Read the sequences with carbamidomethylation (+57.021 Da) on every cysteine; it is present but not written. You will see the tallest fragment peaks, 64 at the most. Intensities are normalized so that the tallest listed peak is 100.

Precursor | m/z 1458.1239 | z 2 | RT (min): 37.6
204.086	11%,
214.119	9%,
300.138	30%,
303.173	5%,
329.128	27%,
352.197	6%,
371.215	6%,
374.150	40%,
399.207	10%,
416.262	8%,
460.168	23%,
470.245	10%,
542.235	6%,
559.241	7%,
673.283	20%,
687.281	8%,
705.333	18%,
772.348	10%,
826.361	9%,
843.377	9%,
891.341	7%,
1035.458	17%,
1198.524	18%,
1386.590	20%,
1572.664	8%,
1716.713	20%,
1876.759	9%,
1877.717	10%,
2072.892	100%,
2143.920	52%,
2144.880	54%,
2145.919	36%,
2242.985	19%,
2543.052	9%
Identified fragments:
mz,ion
303.17,y2
416.26,y3
705.33,y5
1035.46,y8
1198.52,y9
1386.59,y11
1572.66,y13
1716.71,y15
1876.76,y16
2072.89,y18
2143.92,y19
2242.99,y20
214.12,b2
374.15,b3
542.24,b5
673.28,b6
772.35,b7
843.38,b8
826.36,b8-NH3
300.14,internal-PAM
329.13,internal-CPA
399.21,internal-PAMV
460.17,internal-CPAM
470.25,internal-PAMVA
Call: NVCPAMVAPVCGSDASTYSNECELQR
Match confidence: very strong, 99%
Close rivals: -
Mods: only the fixed ones
Chemical formula: C117H187N35O44S4
Calculated mass: 2914.2354 Da
Error: -0.7 ppm
Matched intensity: 76%
Source protein: Agrin (Agrn, A2ASQ1)
Organism: Mus musculus
Observed mass: 2914.233 Da
Residues the ladder does not order: N1-V2, P4-A5, P9-V10, G12-S13, D14-A15, S16-T17, S19-E21, C22-E23, Q25-R26

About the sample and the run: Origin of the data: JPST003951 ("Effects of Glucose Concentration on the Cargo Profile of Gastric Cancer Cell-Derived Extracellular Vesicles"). The sample derives from Mus musculus. The digest was prepared with trypsin. Note that the instrument was Q Exactive.